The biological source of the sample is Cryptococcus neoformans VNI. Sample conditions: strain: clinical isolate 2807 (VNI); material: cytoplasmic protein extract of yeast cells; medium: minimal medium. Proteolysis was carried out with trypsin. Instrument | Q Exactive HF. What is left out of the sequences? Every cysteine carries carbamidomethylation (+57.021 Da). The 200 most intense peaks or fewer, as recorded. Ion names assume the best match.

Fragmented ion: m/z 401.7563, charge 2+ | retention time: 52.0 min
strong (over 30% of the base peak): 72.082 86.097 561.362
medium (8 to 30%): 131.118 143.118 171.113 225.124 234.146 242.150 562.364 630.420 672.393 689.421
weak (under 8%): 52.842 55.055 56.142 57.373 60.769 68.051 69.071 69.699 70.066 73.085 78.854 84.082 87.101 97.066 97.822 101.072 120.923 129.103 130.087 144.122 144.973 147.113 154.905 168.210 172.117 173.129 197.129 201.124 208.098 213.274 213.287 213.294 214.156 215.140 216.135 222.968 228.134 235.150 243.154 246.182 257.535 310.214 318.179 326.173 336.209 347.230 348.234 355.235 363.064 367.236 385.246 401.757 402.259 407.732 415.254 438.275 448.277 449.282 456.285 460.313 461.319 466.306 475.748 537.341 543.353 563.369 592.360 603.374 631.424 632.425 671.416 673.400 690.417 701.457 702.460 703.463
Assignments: 147.113 (y1) | 234.146 (y2) | 347.230 (y3) | 448.277 (y4) | 561.362 (y5) | 689.421 (y6) | 242.150 (b2) | 355.235 (b3) | 456.285 (b4) | 129.103 (y1-H2O) | 130.087 (y1-NH3) | 216.135 (y2-H2O) | 543.353 (y5-H2O) | 671.416 (y6-H2O) | 672.393 (y6-NH3) | 336.209 (y6-H2O++) | 225.124 (b2-NH3) | 438.275 (b4-H2O) | 214.156 (a2) | 401.757 (precursor++) | 173.129 (internal-LS-CO) | 197.129 (internal-LT-H2O) | 201.124 (internal-LS) | 215.140 (internal-LT) | 415.254 (internal-LTLS) | 84.082 (Imm-K-NH3) | 86.097 (Imm-L/I) | 101.072 (Imm-Q) | 87.101 (Imm-L/I isotope) | 235.150 (y2 isotope) | 243.154 (b2 isotope) | 348.234 (y3 isotope) | 402.259 (precursor++ isotope) | 449.282 (y4 isotope) | 562.364 (y5 isotope) | 563.369 (y5 2nd isotope) | 673.400 (y6-NH3 isotope)
Best match: IQLTLSK
ID confidence: high, 99%
Elemental formula: C36H67N9O11
Calculated monoisotopic mass: 801.4960 Da
Explained intensity: 60%
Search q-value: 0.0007
Taxon: Cryptococcus neoformans
Order not shown by the fragments: none